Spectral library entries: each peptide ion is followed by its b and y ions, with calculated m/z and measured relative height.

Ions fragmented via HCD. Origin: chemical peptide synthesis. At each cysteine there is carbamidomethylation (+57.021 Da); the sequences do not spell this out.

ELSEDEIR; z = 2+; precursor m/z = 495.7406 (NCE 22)
- 175.12|29 [y1]
- 243.13|33 [b2]
- 288.20|28 [y2]
- 330.17|3 [b3]
- 331.16|4 [y5++]
- 374.68|97 [y6++]
- 417.25|24 [y3]
- 431.22|7 [y7++]
- 532.27|88 [y4]
- 661.32|33 [y5]
- 748.35|100 [y6]
- 861.43|2 [y7]

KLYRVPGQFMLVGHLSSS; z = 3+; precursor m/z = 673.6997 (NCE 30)
- 106.05|22 [y1]
- 193.08|28 [y2]
- 242.19|16 [b2]
- 280.11|6 [y3]
- 379.24|9 [b6++]
- 393.20|9 [y4]
- 471.78|72 [b8++]
- 530.26|25 [y5]
- 545.31|100 [b9++]
- 587.28|66 [y6]
- 610.83|69 [b10++]
- 660.42|22 [b5]
- 667.38|59 [b11++]
- 686.35|62 [y7]
- 716.91|25 [b12++]
- 745.42|69 [b13++]
- 799.43|75 [y8]
- 813.95|47 [b14++]
- 870.49|12 [b15++]
- 889.46|66 [y16++]
- 914.01|12 [b16++]
- 930.47|34 [y9]
- 942.55|50 [b8]
- 946.00|56 [y17++]
- 1077.54|28 [y10]
- 1089.62|25 [b9]

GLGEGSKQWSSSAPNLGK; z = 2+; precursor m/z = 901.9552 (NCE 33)
- 147.11|14 [y1]
- 171.11|8 [b2]
- 204.13|33 [y2]
- 228.13|11 [b3]
- 317.22|29 [y3]
- 357.18|5 [b4]
- 431.26|9 [y4]
- 501.23|5 [b6]
- 528.31|100 [y5]
- 599.35|14 [y6]
- 629.33|10 [b7]
- 651.84|4 [y12++]
- 686.38|11 [y7]
- 695.36|2 [y13++]
- 723.87|8 [y14++]
- 757.38|22 [b8]
- 773.42|16 [y8]
- 816.90|11 [y16++]
- 860.45|30 [y9]
- 943.46|9 [b9]
- 1030.50|5 [b10]
- 1046.53|28 [y10]
- 1117.53|3 [b11]
- 1174.59|11 [y11]
- 1204.56|4 [b12]
- 1275.60|18 [b13]
- 1302.68|6 [y12]
- 1446.73|6 [y14]
- 1486.69|4 [b15]
- 1632.80|2 [y16]

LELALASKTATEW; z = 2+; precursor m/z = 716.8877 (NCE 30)
- 205.10|45 [y1]
- 243.13|100 [b2]
- 334.14|6 [y2]
- 356.22|51 [b3]
- 427.26|47 [b4]
- 435.19|4 [y3]
- 506.22|2 [y4]
- 540.34|10 [b5]
- 607.27|5 [y5]
- 611.38|7 [b6]
- 698.41|3 [b7]
- 735.37|12 [y6]
- 822.40|37 [y7]
- 826.50|1 [b8]
- 893.44|54 [y8]
- 927.55|3 [b9]
- 998.59|3 [b10]
- 1006.52|32 [y9]
- 1077.56|25 [y10]
- 1099.64|3 [b11]
- 1190.64|8 [y11]
- 1228.68|5 [b12]

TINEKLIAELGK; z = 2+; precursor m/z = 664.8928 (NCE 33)
- 147.11|40 [y1]
- 204.13|100 [y2]
- 215.14|64 [b2]
- 317.22|59 [y3]
- 329.18|28 [b3]
- 436.28|2 [y8++]
- 446.26|17 [y4]
- 458.22|15 [b4]
- 517.30|47 [y5]
- 557.83|17 [y10++]
- 586.32|7 [b5]
- 614.37|2 [y11++]
- 630.38|32 [y6]
- 699.40|18 [b6]
- 743.47|43 [y7]
- 812.49|7 [b7]
- 871.56|22 [y8]
- 883.52|4 [b8]
- 1000.60|8 [y9]
- 1012.57|5 [b9]
- 1114.65|16 [y10]

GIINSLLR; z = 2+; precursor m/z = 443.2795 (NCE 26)
- 171.11|18 [b2]
- 175.12|6 [y1]
- 284.20|6 [b3]
- 288.20|6 [y2]
- 358.23|12 [y6++]
- 401.29|7 [y3]
- 488.32|33 [y4]
- 602.36|100 [y5]
- 715.45|94 [y6]

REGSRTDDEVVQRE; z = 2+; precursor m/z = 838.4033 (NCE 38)
- 148.06|4 [y1]
- 286.15|21 [b2]
- 304.16|9 [y2]
- 343.17|5 [b3]
- 401.69|9 [b7++]
- 430.20|5 [b4]
- 432.22|14 [y3]
- 459.21|27 [b8++]
- 523.73|11 [b9++]
- 531.29|11 [y4]
- 573.26|4 [b10++]
- 586.31|11 [b5]
- 630.36|38 [y5]
- 686.83|14 [b12++]
- 687.35|9 [b6]
- 695.83|30 [y12++]
- 759.40|100 [y6]
- 760.35|34 [y13++]
- 764.88|59 [b13++]
- 802.38|43 [b7]
- 874.43|88 [y7]
- 917.41|16 [b8]
- 989.45|14 [y8]
- 1090.50|12 [y9]

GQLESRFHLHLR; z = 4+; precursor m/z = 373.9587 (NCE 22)
- 175.12|2 [y1]
- 186.09|11 [b2]
- 213.13|4 [y3++]
- 269.68|4 [y4++]
- 288.20|3 [y2]
- 355.87|16 [y8+++]
- 398.89|15 [y9+++]
- 425.26|9 [y3]
- 436.58|100 [y10+++]
- 533.31|10 [y8++]
- 538.35|4 [y4]
- 597.83|11 [y9++]

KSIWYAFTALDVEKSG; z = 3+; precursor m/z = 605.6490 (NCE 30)
- 163.07|13 [y2]
- 216.13|4 [b2]
- 291.17|29 [y3]
- 317.66|2 [y6++]
- 329.22|5 [b3]
- 374.20|15 [y7++]
- 375.20|4 [b6++]
- 420.21|31 [y4]
- 448.74|2 [b7++]
- 460.24|3 [y9++]
- 499.26|12 [b8++]
- 515.30|10 [b4]
- 519.28|39 [y5]
- 591.32|2 [b10++]
- 634.30|100 [y6]
- 678.36|18 [b5]
- 747.39|58 [y7]
- 749.40|50 [b6]
- 800.41|2 [y14++]
- 818.43|26 [y8]
- 896.47|33 [b7]
- 919.47|13 [y9]
- 997.51|21 [b8]
- 1066.54|3 [y10]
- 1068.55|39 [b9]
- 1296.66|6 [b11]

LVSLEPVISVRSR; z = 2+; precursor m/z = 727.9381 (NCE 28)
- 175.12|14 [y1]
- 213.16|17 [b2]
- 262.15|7 [y2]
- 300.19|17 [b3]
- 413.28|8 [b4]
- 457.28|100 [y8++]
- 521.80|12 [y9++]
- 542.32|15 [b5]
- 578.35|13 [y10++]
- 604.35|11 [y5]
- 621.86|42 [y11++]
- 671.40|15 [y12++]
- 717.44|7 [y6]
- 816.51|5 [y7]
- 913.56|67 [y8]
- 1042.60|14 [y9]
- 1193.73|4 [b11]
- 1242.72|13 [y11]
- 1280.76|4 [b12]

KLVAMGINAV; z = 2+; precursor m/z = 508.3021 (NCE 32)
- 118.09|84 [y1]
- 189.12|58 [y2]
- 242.19|9 [b2]
- 300.68|5 [b6++]
- 303.17|14 [y3]
- 341.25|39 [b3]
- 357.22|5 [b7++]
- 412.29|27 [b4]
- 414.24|6 [b8++]
- 416.25|1 [y4]
- 449.76|18 [b9++]
- 473.27|3 [y5]
- 543.33|47 [b5]
- 600.35|100 [b6]
- 604.31|2 [y6]
- 675.35|2 [y7]
- 713.44|93 [b7]
- 827.48|90 [b8]
- 898.52|41 [b9]